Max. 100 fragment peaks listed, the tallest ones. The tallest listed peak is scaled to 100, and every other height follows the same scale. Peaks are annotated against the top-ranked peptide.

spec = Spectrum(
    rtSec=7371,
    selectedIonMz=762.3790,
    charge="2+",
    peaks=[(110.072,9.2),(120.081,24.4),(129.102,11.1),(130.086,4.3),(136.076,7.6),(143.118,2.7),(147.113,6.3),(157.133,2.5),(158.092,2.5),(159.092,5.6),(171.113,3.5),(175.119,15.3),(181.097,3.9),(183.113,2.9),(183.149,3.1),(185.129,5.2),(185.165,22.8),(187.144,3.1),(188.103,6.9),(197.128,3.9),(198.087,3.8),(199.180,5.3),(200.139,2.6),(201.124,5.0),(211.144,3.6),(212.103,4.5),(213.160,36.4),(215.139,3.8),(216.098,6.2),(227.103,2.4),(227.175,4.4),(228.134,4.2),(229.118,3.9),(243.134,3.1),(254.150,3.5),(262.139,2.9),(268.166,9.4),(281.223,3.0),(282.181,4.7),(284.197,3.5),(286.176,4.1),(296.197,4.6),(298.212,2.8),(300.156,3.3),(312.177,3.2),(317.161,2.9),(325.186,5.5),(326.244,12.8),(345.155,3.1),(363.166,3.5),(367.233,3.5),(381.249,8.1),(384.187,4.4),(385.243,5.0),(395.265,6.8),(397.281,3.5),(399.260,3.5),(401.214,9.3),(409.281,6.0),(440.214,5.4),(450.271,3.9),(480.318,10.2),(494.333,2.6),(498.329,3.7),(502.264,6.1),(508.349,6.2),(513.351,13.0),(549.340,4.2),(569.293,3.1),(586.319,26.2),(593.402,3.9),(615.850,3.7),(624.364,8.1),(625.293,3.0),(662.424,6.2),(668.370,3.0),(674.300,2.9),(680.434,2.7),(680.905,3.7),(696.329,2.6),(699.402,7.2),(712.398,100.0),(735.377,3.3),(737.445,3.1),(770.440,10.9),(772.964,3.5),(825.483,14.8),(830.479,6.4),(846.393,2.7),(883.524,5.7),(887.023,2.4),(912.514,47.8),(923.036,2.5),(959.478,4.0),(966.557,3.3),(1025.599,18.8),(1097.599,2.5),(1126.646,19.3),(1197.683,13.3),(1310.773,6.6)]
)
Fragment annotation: 147.113 y1 +K, 262.139 y2 +D, 586.319 y5 +PNL, 699.402 y6 +L, 770.440 y7 +A, 883.524 y8 +I, 216.098 b2 +NT, 363.166 b3 +F, 129.102 y1-H2O, 130.086 y1-NH3, 569.293 y5-NH3, 966.557 y9-CH4SO, 1097.599 y10-CH4SO, 198.087 b2-H2O, 345.155 b3-H2O, 188.103 a2, 120.081 imm(F)
ID: NTFMM[Oxidation]IALPNLDK
Chance of being right: 0.55
Close rivals: NTFM[Oxidation]MIALPNLDK (prob. 0.35)
The fragments leave the site open.
Neutral mass: 1522.743 Da
Another precursor seems to contribute: VLLATLSIPITPER [z=2] - 175.119 y1, 213.160 b2, 326.244 b3, 397.281 b4, 401.214 y3, 498.329 b5, 502.264 y4, 712.398 y6, 825.483 y7, 912.514 y8, 1025.599 y9, 1126.646 y10, 1197.683 y11, 1310.773 y12

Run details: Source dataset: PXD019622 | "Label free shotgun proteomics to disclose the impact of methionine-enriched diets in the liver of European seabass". Taxonomy: Dicentrarchus labrax. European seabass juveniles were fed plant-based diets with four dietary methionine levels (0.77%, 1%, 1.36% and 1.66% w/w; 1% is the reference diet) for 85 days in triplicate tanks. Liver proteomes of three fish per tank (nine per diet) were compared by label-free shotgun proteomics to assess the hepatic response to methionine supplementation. Recorded for this sample: material: liver; time: 85 days of feeding. Proteolysis was carried out with trypsin. Recorded on Q Exactive.